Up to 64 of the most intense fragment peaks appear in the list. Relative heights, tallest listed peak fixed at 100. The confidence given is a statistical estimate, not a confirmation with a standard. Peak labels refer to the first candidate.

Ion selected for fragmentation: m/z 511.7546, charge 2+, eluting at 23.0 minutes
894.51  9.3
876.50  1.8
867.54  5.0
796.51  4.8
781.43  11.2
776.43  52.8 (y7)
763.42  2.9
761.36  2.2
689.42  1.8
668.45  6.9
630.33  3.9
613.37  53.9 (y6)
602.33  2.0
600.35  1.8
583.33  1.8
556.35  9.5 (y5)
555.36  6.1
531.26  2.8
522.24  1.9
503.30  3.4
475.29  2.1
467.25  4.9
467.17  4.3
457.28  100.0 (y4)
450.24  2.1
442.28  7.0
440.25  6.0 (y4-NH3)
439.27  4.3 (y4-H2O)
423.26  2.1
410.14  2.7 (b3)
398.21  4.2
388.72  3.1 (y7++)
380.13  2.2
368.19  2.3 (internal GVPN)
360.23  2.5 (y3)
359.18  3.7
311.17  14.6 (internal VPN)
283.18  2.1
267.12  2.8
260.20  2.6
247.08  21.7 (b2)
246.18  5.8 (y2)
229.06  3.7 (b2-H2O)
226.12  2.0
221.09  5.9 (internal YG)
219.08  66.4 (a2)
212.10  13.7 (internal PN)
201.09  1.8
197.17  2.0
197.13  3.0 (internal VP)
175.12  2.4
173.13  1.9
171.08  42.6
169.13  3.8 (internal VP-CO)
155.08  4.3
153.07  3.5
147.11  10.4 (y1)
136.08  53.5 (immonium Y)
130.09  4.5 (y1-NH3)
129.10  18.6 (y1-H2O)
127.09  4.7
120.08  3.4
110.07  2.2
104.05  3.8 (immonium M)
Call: DMYGVPNVK, firm
Calculated mass: 1021.4903 Da | Mass error: +4.3 ppm | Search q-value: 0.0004 | From protein: Small ribosomal subunit protein uS15 (rps15, Q6LWX5) | Observed mass: 1021.495 Da | Stretches of unproven order: D1-M2
Looks chimeric with: GPAQIIPAVR (2+, m/z 511.31): 155.08: b2; 175.12: y1; 226.12: b3; 442.28: y4; 555.36: y5; 668.45: y6; 796.51: y7; 867.54: y8

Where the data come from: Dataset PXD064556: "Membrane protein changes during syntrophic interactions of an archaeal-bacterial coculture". Organisms in this study: Nitratidesulfovibrio vulgaris str. Hildenborough and Methanococcus maripaludis S2. Experimental condition: treatment: monoculture; material: whole cells; medium: CCMA medium, anaerobic, 37 °C; time: stationary phase. The digestion used trypsin. Tandem mass spectra were obtained on Orbitrap Exploris 480 by means of HCD fragmentation.